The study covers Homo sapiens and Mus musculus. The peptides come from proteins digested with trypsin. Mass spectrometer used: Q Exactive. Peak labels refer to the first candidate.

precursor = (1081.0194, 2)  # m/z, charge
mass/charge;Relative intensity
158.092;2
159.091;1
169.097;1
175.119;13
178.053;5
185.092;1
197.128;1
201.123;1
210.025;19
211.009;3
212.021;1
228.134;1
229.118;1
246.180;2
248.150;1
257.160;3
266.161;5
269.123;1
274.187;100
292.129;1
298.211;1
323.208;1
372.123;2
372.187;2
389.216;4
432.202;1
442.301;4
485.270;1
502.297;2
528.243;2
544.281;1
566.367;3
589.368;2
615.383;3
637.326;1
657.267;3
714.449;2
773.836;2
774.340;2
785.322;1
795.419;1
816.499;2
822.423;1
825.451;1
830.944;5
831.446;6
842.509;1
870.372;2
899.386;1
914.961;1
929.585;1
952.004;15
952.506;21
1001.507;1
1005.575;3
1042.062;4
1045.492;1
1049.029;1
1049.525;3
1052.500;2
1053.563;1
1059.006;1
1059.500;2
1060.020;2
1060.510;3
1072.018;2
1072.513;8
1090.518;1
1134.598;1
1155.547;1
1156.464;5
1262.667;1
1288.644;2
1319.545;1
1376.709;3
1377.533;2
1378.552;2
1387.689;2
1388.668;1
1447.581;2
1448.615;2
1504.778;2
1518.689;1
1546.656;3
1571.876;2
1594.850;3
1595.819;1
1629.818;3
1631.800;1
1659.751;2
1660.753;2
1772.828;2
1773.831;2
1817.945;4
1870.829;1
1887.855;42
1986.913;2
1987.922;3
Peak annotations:
y1 +R: 175.119
y2 +V: 274.187
y3 +D: 389.216
y4 +L: 502.297
y5 +L: 615.383
y6 +V: 714.449
y7 +Q: 842.509
y8 +Y: 1005.575
y9 +E: 1134.598
y10 +Q: 1262.667
y11 +N: 1376.709
y12 +Q: 1504.778
y13(2+) +R: 830.944
y15(2+) +LE: 952.004
b3 +C(+39.99)DL: 372.123
b5 +ER: 657.267
b6 +Q: 785.322
b9 +NQE: 1156.464
b10 +Y: 1319.545
b11 +Q: 1447.581
b12 +V: 1546.656
b12(2+): 773.836
b13 +L: 1659.751
b14 +L: 1772.828
b15 +D: 1887.855
b16 +V: 1986.913
y1-NH3: 158.092
y2-NH3: 257.160
y3-NH3: 372.187
y4-NH3: 485.270
y13-NH3(2+): 822.423
b15-NH3: 1870.829
precursor-H2O(2+): 1072.018
precursor-NH3(2+): 1072.513
internal DL-CO: 201.123
internal QV: 228.134
internal DL: 229.118
internal YQ: 292.129
b12(2+)+i: 774.340
y13(2+)+i: 831.446
y15(2+)+i: 952.506
b13+i: 1660.753
b14+i: 1773.831
b16+i: 1987.922
Ranking:
* C(+39.99)DLERQNQEYQVLLDVR (prob. 75%)